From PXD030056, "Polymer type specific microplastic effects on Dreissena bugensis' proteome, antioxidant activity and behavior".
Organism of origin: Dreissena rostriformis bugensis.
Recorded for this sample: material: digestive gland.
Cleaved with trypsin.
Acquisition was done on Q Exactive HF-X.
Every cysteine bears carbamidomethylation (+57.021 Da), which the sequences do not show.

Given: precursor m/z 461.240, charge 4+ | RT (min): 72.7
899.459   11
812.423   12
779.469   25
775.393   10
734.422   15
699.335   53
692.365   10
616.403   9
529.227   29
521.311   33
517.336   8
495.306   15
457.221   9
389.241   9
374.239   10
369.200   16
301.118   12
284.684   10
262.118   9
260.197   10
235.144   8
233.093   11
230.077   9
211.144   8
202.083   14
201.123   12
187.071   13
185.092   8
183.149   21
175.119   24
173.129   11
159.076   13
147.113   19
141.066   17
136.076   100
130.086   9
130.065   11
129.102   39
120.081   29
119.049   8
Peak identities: {"175.119": "y1+", "211.144": "b2-NH3+", "369.200": "y3+", "529.227": "y4+", "699.335": "y6+", "812.423": "y7+", "899.459": "y8+"}
Shortlist:
  VKNWITSNSLGLCGHR (very likely, 90%)
Modified residues: only the fixed ones; Formula: C79H128N26O23S; Calculated mass: 1840.9366 Da; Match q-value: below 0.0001; Neutral mass: 1840.931 Da; Stretches of unproven order: V1-N8, G11-L12, G14-H15